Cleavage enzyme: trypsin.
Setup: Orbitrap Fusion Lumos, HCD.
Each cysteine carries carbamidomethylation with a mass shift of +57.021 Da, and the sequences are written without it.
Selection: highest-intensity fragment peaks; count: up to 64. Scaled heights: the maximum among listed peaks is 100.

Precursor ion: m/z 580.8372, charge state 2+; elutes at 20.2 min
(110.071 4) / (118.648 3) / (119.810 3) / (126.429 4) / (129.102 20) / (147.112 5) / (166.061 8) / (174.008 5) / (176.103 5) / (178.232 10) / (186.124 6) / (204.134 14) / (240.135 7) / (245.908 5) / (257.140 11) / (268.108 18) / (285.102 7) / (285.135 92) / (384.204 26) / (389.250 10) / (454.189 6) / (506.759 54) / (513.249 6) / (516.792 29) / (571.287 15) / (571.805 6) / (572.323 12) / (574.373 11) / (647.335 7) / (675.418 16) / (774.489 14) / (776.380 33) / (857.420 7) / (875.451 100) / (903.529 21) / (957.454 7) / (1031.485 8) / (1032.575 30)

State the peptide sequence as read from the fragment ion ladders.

Given a precursor m/z of 580.8372 and a charge of 2+, the neutral mass equals 1159.660 Da.

y-ion series, C-terminus onward, starting at 19.018 (water plus a proton):
y1 147.112: +128.094 = K
y? 574.373: +427.261 = an unresolved gap
y? 675.418: +101.045 = T
y? 774.489: +99.071 = V
y? 903.529: +129.040 = E
y? 1032.575: +129.046 = E
Between the last y ion and the whole peptide (MH+): 128.09 = K

What the steps support is KEEVT[427.261]K; they leave the rest open.

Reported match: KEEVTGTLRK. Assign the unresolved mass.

Gap 427.261 -> GTLR (427.254)
Calculated mass 1159.656 Da; observed 1159.660 Da.

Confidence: firm
Interpreted peaks: y_9 at 1032.575; y_9 2+ at 516.792; y_8 at 903.529; y_1-H2O at 129.102; y_6 at 675.418; y_7 at 774.489; prec-NH3 2+ at 572.323; y_5 at 574.373; b_2-H2O at 240.135; y_1 at 147.112
Probably co-isolated: FHVEEEGKGK, 2+, precursor 580.29. Ions: y_2 at 204.134; b_2 at 285.135; b_3 at 384.204; b_4 at 513.249; y_6 at 647.335; y_7 at 776.380; y_8 at 875.451